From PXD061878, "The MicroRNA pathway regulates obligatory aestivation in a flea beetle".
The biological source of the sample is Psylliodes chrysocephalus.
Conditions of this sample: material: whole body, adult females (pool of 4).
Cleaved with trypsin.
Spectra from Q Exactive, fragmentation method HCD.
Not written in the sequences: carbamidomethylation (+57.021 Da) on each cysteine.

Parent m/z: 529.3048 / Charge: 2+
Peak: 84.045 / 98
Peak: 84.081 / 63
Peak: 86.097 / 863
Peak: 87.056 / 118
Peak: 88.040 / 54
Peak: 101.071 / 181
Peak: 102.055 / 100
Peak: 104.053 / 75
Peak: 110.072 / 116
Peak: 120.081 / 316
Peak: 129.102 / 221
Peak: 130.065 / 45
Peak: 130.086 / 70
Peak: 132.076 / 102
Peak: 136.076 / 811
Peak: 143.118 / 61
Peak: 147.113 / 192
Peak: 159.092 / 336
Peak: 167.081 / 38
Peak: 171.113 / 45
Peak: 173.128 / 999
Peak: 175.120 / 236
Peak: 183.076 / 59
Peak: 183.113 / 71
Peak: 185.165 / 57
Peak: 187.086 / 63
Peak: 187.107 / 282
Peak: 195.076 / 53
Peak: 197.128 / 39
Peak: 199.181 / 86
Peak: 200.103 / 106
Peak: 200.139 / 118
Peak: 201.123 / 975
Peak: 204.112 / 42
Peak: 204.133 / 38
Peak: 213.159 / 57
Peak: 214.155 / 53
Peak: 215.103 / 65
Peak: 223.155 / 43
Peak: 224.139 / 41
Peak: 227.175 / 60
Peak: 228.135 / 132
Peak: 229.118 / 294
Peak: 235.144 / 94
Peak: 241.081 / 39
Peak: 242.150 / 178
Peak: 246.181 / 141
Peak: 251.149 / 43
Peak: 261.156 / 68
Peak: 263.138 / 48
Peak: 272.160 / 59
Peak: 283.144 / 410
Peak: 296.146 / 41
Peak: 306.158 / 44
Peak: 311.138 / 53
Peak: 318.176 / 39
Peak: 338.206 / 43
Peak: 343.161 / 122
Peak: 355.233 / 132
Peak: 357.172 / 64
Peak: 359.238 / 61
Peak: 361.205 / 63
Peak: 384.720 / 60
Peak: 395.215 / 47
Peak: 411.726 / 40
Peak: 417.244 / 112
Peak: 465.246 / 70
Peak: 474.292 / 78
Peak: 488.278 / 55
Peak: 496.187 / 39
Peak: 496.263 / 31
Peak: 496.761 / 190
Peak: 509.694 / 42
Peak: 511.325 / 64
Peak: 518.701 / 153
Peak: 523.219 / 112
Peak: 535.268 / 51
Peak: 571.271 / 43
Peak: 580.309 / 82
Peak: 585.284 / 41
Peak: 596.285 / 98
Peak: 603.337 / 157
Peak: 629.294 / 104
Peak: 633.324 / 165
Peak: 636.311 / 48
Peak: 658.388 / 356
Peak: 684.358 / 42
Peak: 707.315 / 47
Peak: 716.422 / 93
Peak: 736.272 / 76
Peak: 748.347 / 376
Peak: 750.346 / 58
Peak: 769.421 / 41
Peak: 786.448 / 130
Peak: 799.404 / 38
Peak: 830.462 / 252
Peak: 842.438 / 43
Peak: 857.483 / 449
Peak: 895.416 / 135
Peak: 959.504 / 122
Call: TVAQGLEALR, 0.99
PTMs: none; Elemental formula: C45H80N14O15; Theoretical neutral mass: 1056.5928 Da; Mass error: +2.2 ppm; Matched intensity: 34%; From protein: Kinesin light chain (PSYICH_LOCUS3857, A0A9P0CLP1); Protein positions: 33-42; Residues whose order the peaks leave open: T1-V2, G5-L6, A8-L9
Fragment assignments:
175.12 y1
359.24 y3
488.28 y4
658.39 y6
786.45 y7
857.48 y8
201.12 b2
272.16 b3
769.42 y7-NH3
384.72 y7-H2O(2+)
183.11 b2-H2O
173.13 a2
84.05 Imm-E-H2O
86.10 Imm-L/I
101.07 Imm-Q
102.06 Imm-E
Apparently also in the isolation window: VENIELDVK [z=2] - y1 147.11, b2 229.12, y2 246.18, b3 343.16, y3 361.21, y4 474.29, b5 585.28, y5 603.34, y6 716.42, y7 830.46, y8 959.50